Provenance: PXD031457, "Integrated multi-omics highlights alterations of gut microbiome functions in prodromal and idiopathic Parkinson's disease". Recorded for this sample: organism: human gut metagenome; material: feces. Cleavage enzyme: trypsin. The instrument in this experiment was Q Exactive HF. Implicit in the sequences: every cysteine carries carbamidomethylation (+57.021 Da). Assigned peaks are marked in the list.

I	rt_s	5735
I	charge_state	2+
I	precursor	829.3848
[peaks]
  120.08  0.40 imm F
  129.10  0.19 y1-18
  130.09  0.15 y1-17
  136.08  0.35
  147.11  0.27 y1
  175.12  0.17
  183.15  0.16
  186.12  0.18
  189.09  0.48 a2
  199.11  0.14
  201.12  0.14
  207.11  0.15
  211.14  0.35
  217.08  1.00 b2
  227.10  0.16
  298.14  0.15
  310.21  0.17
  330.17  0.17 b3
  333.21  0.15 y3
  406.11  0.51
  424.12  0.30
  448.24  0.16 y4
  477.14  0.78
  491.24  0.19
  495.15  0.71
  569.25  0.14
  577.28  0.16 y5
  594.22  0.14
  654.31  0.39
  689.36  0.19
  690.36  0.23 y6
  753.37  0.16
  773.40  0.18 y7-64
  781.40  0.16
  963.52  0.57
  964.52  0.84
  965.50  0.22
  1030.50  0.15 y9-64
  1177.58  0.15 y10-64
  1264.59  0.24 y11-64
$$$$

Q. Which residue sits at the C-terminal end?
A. Lysine, K.

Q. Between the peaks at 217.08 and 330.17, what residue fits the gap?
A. Delta = 113.09; match: leucine or isoleucine (L/I) (residue mass 113.08).

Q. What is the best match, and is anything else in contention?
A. SELSFEQM(ox)LEDSVK [secure, 99%]

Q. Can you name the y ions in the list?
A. y1, y3, y4, y5 and y6.

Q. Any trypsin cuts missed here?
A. No missed sites.